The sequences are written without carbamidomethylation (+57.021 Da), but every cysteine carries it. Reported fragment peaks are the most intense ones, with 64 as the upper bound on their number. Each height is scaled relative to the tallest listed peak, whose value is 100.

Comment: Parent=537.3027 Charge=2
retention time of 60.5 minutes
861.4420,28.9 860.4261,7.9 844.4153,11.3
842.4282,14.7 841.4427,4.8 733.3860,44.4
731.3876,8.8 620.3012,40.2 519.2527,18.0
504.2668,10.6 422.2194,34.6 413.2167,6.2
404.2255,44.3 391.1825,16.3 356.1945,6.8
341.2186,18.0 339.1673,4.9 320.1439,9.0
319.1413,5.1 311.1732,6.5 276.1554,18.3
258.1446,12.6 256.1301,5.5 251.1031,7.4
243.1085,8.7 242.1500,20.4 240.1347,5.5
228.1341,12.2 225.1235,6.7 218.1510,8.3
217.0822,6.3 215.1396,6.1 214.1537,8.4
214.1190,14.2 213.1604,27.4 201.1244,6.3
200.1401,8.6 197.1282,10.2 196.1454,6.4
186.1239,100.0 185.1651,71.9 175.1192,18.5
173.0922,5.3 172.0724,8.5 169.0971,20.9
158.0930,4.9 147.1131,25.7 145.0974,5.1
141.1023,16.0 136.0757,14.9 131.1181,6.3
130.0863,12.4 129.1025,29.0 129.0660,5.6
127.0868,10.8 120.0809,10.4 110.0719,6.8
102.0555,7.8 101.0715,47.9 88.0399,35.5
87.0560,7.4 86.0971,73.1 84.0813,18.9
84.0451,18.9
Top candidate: VLQLTDGATR
Estimated probability: 99%
Molecular formula: C45H80N14O16
Matched intensity: 48%
Bonds covered: 6 of 9
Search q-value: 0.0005
Observed mass: 1072.591 Da
Ion assignments: 86.0971 immonium L/I | 185.1651 a2 | 101.0715 immonium Q | 733.3860 y7 | 404.2255 y4 | 620.3012 y6 | 88.0399 immonium D | 422.2194 y8-H2O++ | 861.4420 y8 | 213.1604 b2 | 84.0451 immonium Q-NH3 | 175.1192 y1 | 341.2186 b3 | 519.2527 y5 | 844.4153 y8-NH3 | 158.0930 y1-NH3

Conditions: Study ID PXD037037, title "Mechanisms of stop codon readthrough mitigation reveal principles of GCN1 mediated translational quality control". The study's record names Caenorhabditis elegans and Homo sapiens. Protease used: trypsin. Instrument: Q Exactive HF (fragmentation by HCD).